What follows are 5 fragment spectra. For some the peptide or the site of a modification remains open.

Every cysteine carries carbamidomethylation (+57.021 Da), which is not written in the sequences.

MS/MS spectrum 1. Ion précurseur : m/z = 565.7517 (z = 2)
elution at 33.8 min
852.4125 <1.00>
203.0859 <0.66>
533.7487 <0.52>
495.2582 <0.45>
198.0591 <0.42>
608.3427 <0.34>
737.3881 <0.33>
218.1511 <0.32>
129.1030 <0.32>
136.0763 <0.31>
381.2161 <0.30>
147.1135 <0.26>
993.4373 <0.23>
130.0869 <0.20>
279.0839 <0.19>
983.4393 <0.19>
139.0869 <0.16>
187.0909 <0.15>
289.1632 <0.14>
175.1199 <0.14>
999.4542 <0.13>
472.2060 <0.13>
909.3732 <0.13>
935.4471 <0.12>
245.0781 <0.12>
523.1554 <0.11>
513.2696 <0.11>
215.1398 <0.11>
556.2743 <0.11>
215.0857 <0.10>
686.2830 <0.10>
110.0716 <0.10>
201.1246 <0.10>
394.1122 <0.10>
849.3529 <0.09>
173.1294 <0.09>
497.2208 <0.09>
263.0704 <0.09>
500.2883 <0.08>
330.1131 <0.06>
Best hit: M[+15.9949]MDEINYAK (0.50); MM[+15.9949]DEINYAK (0.50)
The peaks do not settle the modification site.
Fragment assignments under the best match: y1-H2O = 129.1030, y1-NH3 = 130.0869, imm. Y = 136.0763, y1 = 147.1135, y2-NH3 = 201.1246, b2-CH4SO = 215.0857, y2 = 218.1511, internal DE = 245.0781, b2 = 279.0839, b3-CH4SO = 330.1131, y3 = 381.2161, b3 = 394.1122, internal DEIN = 472.2060, y4 = 495.2582, b4 = 523.1554, precursor-CH4SO++ = 533.7487, y5 = 608.3427, b6-CH4SO = 686.2830, y6 = 737.3881, b7-CH4SO = 849.3529, y7 = 852.4125

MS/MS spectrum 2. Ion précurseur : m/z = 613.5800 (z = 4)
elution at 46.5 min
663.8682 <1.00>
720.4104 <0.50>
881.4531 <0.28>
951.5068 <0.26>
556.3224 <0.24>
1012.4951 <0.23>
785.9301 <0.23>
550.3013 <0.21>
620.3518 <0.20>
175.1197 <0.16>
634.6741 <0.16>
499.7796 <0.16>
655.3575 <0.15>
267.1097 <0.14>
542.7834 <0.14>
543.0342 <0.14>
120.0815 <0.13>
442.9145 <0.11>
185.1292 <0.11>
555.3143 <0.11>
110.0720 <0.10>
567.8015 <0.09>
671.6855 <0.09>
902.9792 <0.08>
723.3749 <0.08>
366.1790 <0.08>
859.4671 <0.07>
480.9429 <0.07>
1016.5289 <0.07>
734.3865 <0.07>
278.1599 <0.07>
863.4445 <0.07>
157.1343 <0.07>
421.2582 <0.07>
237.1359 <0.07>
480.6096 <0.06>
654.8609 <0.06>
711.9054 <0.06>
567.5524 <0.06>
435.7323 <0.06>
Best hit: IAVHEPSFMISQLKISDRSHR (0.99)
Modified residues: none; Precursor error: +2.3 ppm
Fragment assignments: imm. H = 110.0720, imm. F = 120.0815, a2 = 157.1343, y1 = 175.1197, b2 = 185.1292, internal VH = 237.1359, internal HE = 267.1097, y4++ = 278.1599, internal VHE = 366.1790, b4 = 421.2582, y7++ = 435.7323, y11+++ = 442.9145, y12+++ = 480.6096, y12+++ M+1 = 480.9429, y8++ = 499.7796, y18++++ = 542.7834, y18++++ M+1 = 543.0342, b5 = 550.3013, y4 = 555.3143, y9++ = 556.3224, y19++++ = 567.5524, y19++++ M+1 = 567.8015, y10++ = 620.3518, y16+++ = 634.6741, y11-H2O++ = 654.8609, y11-NH3++ = 655.3575, y11++ = 663.8682, y12++ = 720.4104, y18+++ = 723.3749, b7 = 734.3865, y13++ = 785.9301, y14++ = 859.4671, b8-H2O = 863.4445, b8 = 881.4531, y15++ = 902.9792, y16++ = 951.5068, b9 = 1012.4951

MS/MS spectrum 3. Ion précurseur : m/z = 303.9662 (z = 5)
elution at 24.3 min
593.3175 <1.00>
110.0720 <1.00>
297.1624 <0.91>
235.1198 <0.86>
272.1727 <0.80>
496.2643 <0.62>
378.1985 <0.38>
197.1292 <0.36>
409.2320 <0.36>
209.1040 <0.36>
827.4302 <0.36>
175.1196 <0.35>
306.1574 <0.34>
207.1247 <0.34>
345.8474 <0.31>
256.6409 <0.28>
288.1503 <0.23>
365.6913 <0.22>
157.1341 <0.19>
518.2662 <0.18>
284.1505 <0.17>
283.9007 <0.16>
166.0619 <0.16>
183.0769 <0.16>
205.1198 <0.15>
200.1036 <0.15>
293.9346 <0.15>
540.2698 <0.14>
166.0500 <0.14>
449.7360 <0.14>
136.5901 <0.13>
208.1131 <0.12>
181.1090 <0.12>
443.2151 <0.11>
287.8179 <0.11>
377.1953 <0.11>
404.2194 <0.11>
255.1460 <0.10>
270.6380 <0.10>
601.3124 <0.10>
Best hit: AQLAPHAPHPSHPR (0.99)
Modified residues: none; Precursor error: +6.0 ppm
Fragment assignments: imm. H = 110.0720, y2++ = 136.5901, y1 = 175.1196, internal HA-CO = 181.1090, b2-NH3 = 183.0769, b2 = 200.1036, y3++ = 205.1198, internal PH-CO = 207.1247, internal HA = 209.1040, internal PH = 235.1198, y2-NH3 = 255.1460, y2 = 272.1727, y5++ = 297.1624, internal APH = 306.1574, y9+++ = 345.8474, y6++ = 365.6913, internal APHA = 377.1953, y10+++ = 378.1985, y3 = 409.2320, internal HAPH = 443.2151, y8++ = 449.7360, y4 = 496.2643, y9++ = 518.2662, internal PHAPH = 540.2698, y5 = 593.3175, b6-NH3 = 601.3124, y7 = 827.4302

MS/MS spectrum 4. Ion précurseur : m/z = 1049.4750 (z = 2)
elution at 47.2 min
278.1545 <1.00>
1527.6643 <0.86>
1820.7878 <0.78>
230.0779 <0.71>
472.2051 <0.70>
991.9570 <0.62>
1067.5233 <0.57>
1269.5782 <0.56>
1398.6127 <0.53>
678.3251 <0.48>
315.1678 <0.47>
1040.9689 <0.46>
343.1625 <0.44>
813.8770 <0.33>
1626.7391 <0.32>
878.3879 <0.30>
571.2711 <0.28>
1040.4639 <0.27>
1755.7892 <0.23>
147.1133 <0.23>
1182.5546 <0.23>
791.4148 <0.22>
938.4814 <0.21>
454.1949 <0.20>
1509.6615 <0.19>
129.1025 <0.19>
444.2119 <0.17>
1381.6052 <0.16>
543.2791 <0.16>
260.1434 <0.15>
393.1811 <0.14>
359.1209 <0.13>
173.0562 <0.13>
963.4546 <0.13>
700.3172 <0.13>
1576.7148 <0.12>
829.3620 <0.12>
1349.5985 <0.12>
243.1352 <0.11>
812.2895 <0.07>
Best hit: DGGIEVEESDEFIREDMK (0.99)
Modified residues: none; Precursor error: +7.0 ppm
Fragment assignments: y1-H2O = 129.1025, y1 = 147.1133, b2 = 173.0562, b3 = 230.0779, internal IE = 243.1352, y2-H2O = 260.1434, y2 = 278.1545, a4 = 315.1678, b4 = 343.1625, y3 = 393.1811, a5 = 444.2119, b5-H2O = 454.1949, b5 = 472.2051, a6 = 543.2791, b6 = 571.2711, y5 = 678.3251, b7 = 700.3172, y6 = 791.4148, y13++ = 813.8770, b8 = 829.3620, y14++ = 878.3879, y7 = 938.4814, y16++ = 963.4546, y17++ = 991.9570, precursor-H2O++ = 1040.4639, precursor-NH3++ = 1040.9689, y8 = 1067.5233, y9 = 1182.5546, y10 = 1269.5782, y11-NH3 = 1381.6052, y11 = 1398.6127, y12-H2O = 1509.6615, y12 = 1527.6643, b14 = 1576.7148, y13 = 1626.7391, y14 = 1755.7892, b16 = 1820.7878

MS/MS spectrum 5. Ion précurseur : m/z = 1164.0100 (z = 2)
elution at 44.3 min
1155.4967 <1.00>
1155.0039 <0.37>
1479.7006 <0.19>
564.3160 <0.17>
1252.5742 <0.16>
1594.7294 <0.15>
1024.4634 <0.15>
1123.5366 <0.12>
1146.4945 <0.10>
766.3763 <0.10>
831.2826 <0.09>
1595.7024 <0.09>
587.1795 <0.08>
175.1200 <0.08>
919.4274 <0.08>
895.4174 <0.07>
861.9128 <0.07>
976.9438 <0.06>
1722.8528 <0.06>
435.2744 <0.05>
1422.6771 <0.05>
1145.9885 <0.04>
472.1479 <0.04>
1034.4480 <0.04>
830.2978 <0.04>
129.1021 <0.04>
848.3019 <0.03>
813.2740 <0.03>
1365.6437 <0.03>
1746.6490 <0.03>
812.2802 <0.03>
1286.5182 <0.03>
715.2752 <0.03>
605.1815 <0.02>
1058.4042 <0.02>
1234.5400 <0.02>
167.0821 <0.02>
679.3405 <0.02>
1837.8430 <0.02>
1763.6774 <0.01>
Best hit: QMDDDKDGGIEVEESDEFIR (0.99)
Modified residues: none; Precursor error: +6.3 ppm
Fragment assignments: y1 = 175.1200, y3 = 435.2744, b4-H2O = 472.1479, y4 = 564.3160, b5-H2O = 587.1795, b5 = 605.1815, y5 = 679.3405, b6-H2O = 715.2752, y6 = 766.3763, b7-H2O = 830.2978, b7-NH3 = 831.2826, b7 = 848.3019, y15++ = 861.9128, y7 = 895.4174, y16++ = 919.4274, y17++ = 976.9438, y8 = 1024.4634, y18++ = 1034.4480, b10-NH3 = 1058.4042, y9 = 1123.5366, precursor-H2O++ = 1155.0039, precursor-NH3++ = 1155.4967, y10-H2O = 1234.5400, y10 = 1252.5742, b12-NH3 = 1286.5182, y11 = 1365.6437, y12 = 1422.6771, y13 = 1479.7006, y14 = 1594.7294, b16-NH3 = 1746.6490, b16 = 1763.6774, y16 = 1837.8430

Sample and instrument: This one is from Homo sapiens. Proteolytic enzyme: trypsin. The technique used to fragment the peptides was HCD.